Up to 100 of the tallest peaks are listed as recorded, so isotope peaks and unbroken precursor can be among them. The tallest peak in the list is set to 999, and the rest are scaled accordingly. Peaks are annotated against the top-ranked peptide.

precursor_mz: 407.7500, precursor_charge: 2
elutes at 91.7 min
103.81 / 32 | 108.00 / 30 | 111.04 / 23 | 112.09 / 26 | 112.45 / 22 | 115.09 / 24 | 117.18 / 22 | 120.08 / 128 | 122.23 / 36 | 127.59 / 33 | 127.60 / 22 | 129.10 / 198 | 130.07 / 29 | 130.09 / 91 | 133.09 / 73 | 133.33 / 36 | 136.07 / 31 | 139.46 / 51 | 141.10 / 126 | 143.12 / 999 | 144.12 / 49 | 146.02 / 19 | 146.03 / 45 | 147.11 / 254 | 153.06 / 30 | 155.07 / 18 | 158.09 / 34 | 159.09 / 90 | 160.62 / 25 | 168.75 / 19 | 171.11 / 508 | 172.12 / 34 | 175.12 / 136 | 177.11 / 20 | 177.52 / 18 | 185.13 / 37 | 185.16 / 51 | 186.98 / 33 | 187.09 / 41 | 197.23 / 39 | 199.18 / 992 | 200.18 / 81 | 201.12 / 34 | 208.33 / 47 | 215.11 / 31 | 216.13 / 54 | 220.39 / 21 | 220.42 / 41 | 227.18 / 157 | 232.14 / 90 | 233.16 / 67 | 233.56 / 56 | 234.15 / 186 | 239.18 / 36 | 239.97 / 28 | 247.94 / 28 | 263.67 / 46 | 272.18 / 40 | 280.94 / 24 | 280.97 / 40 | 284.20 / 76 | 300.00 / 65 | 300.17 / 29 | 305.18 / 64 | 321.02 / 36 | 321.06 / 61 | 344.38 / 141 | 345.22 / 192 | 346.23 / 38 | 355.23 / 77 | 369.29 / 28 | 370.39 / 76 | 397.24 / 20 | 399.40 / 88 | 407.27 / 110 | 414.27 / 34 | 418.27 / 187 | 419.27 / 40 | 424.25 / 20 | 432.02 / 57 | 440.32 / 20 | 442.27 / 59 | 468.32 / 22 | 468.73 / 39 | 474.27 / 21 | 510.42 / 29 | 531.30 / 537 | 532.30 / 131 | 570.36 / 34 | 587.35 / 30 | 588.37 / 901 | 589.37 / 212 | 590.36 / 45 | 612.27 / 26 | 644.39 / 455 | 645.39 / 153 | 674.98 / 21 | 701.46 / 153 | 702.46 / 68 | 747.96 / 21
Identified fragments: y1 +R at 175.12 | y2 +G at 232.14 | y3 +L at 345.22 | y4 +W at 531.30 | y5 +L at 644.39 | b2 +AV at 171.11 | b3 +L at 284.20 | y1-NH3 at 158.09 | y2-NH3 at 215.11 | a2 at 143.12 | Imm-R-NH3 at 112.09 | Imm-W at 159.09 | a2 13C at 144.12 | b2 13C at 172.12 | y3 13C at 346.23 | y4 13C at 532.30 | y5 13C at 645.39
Peptide matches:
  AVLWLGR (prob. 98%)
Chemical formula: C39H63N11O8
Calculated monoisotopic mass: 813.4861 Da
Precursor error: -0.8 ppm
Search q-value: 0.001
Source protein: Glycerol-3-phosphate acyltransferase (plsB, P58130)
Location: 155-161
Measured neutral mass: 813.485 Da
Cleavage: one end was not made by the enzyme
Order taken from the database: A1-V2

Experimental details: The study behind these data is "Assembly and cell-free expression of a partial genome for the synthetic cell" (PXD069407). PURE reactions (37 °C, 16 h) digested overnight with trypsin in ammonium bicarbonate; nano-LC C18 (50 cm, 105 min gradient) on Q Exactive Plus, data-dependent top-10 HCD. Conditions of this sample: material: cell-free expression reaction (PURE system); time: 16 h at 37 °C; extract: tryptic digest. The digesting enzyme was trypsin.